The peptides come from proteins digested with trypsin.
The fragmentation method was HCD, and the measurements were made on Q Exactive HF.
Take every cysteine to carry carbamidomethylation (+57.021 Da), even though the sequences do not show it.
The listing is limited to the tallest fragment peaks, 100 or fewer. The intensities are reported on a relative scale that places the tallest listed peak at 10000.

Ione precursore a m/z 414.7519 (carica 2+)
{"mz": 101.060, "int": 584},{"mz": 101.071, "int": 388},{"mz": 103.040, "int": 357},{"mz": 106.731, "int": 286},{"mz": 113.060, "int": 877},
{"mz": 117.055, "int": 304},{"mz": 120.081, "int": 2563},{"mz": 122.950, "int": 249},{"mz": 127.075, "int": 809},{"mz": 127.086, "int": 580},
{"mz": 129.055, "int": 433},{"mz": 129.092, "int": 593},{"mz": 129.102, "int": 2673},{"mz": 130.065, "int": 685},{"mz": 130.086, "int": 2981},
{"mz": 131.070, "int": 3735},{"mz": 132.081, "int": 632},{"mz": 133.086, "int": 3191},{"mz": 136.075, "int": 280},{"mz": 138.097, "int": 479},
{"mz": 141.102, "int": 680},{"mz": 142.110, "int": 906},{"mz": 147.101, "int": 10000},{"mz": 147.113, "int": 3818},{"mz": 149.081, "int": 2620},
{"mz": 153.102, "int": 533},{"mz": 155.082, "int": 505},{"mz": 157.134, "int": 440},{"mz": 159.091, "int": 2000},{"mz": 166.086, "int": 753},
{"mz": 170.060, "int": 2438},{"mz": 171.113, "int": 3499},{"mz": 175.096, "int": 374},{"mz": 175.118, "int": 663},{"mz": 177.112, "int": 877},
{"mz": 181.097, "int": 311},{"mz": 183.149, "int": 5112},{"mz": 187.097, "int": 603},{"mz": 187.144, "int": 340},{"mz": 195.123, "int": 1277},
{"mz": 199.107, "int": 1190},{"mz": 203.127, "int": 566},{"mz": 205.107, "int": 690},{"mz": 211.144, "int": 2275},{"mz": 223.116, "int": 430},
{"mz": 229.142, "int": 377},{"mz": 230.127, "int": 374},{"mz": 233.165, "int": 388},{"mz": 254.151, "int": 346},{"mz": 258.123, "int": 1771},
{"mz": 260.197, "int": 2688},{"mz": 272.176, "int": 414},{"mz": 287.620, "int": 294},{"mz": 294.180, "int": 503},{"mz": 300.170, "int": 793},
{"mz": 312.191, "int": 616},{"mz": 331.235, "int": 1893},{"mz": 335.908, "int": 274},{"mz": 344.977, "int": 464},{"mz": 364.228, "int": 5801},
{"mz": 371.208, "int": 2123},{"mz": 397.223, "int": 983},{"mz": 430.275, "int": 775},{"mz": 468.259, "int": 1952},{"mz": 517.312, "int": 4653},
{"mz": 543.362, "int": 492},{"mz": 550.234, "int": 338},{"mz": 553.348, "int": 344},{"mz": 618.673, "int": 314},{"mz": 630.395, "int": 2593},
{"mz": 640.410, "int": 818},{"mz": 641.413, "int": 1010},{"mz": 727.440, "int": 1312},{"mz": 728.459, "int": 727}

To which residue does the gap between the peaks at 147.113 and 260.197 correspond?
The two peaks differ by 113.084; this matches leucine or isoleucine (L/I), residue mass 113.084.

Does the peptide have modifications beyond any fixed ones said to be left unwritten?
No reportable modification.

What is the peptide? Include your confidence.
TPIWALK
P(correct): 0.99

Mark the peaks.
[(129.102, "y1-H2O+"), (130.086, "y1-NH3+"), (147.113, "y1+"), (159.091, "immonium W"), (171.113, "a2+"), (181.097, "b2-H2O+"), (199.107, "b2+"), (260.197, "y2+"), (294.180, "b3-H2O+"), (312.191, "b3+"), (331.235, "y3+"), (364.228, "y6++"), (371.208, "IWA internal"), (397.223, "PIW internal"), (468.259, "PIWA internal"), (517.312, "y4+"), (630.395, "y5+")]

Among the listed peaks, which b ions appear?
b2 and b3.

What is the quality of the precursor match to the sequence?
m/z (calc) = 414.7525; error = -1.5 ppm.